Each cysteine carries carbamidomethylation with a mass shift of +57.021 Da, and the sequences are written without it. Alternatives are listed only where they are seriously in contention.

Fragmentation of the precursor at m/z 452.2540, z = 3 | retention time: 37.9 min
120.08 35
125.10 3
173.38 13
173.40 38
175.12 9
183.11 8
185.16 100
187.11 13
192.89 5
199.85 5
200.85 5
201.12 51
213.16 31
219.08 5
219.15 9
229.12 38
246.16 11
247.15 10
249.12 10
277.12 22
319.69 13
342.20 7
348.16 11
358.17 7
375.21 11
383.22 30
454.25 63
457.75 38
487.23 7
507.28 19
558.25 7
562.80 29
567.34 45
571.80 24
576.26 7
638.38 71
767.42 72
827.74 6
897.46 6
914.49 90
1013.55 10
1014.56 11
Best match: LVEVFEALAHAR
Confidence in the match: high
Mods: none; Formula: C62H99N17O17; Monoisotopic mass: 1353.7405 Da; Mass error: -0.2 ppm; Share of listed intensity explained: 87%; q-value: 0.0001; Precursor neutral mass: 1353.740 Da; Residues whose order the peaks leave open: L1-V2
Explained peaks:
- 175.12: y1
- 246.16: y2
- 383.22: y3
- 454.25: y4
- 567.34: y5
- 638.38: y6
- 319.69: y6++
- 767.42: y7
- 914.49: y8
- 457.75: y8++
- 1013.55: y9
- 507.28: y9++
- 571.80: y10++
- 213.16: b2
- 342.20: b3
- 375.21: y7-H2O++
- 897.46: y8-NH3
- 562.80: y10-H2O++
- 185.16: a2
- 201.12: internal VE-CO
- 219.15: internal VF-CO
- 229.12: internal VE
- 247.15: internal VF
- 249.12: internal FE-CO
- 277.12: internal FE
- 348.16: internal FEA
- 120.08: F immonium
- 1014.56: y9 isotope

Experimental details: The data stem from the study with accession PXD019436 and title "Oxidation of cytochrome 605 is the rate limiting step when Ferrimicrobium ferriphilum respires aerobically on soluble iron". Biological source: Ferrimicrobium acidiphilum DSM 19497. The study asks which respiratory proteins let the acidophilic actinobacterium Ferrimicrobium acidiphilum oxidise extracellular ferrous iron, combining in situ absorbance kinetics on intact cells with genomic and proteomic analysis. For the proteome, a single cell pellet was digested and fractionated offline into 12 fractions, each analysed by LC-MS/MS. Recorded for this sample: run type: fraction series; strain: DSM 19497; material: cells; fraction: basic reverse phase fraction 04. The sample was digested using trypsin. For these measurements the instrument was Orbitrap Fusion and fragmentation was done by HCD.